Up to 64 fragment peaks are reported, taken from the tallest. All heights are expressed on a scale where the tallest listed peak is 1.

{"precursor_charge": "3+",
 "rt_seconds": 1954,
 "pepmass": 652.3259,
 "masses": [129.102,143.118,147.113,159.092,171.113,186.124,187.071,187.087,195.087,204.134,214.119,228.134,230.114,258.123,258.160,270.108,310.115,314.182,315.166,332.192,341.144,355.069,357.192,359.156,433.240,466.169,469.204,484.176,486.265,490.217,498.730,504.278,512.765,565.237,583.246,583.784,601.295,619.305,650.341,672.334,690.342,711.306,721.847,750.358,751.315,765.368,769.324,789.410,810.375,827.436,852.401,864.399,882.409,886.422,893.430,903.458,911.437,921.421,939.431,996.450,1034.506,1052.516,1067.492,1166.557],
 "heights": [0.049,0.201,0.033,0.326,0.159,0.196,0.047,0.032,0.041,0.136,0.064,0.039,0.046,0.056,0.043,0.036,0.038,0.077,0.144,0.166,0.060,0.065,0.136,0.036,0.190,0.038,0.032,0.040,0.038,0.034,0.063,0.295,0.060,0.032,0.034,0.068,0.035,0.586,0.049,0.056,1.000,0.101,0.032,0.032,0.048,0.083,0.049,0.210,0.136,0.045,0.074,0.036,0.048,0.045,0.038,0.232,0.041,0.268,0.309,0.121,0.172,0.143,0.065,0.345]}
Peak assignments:
y1 +K	147.11
y2 +G	204.13
y3 +Q	332.19
y4 +T	433.24
y5 +A	504.28
y6 +D	619.31
y7 +A	690.34
y8 +V	789.41
y9 +N	903.46
y14^2+	721.85
y15^2+ +G	750.36
b2 +VA	171.11
b3 +W	357.19
b6 +VGH	650.34
b7 +D	765.37
b8 +S	852.40
b9 +S	939.43
b10 +I	1052.52
b11 +N	1166.56
b11^2+	583.78
y1-H2O	129.10
y2-H2O	186.12
y3-H2O	314.18
y3-NH3	315.17
y5-H2O	486.27
y6-H2O	601.30
y7-H2O	672.33
y9-NH3	886.42
b9-H2O	921.42
b10-H2O	1034.51
a2	143.12
a9	911.44
int. AD	187.07
int. GH	195.09
int. NV	214.12
int. IN	228.13
int. TQ	230.11
int. AW	258.12
int. GHD	310.12
int. ADAT	359.16
W immonium	159.09
Peptide call: VAWVGHDSSINVADATQGK [0.99]
Formula: C84H131N25O29 | Calculated monoisotopic mass: 1953.9545 Da | Mass error: +0.7 ppm | Matched intensity: 83% | Cleavages seen: 17 of 18 | Residues whose order the peaks leave open: V1-A2

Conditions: Digestion: trypsin. The instrument was Orbitrap Fusion.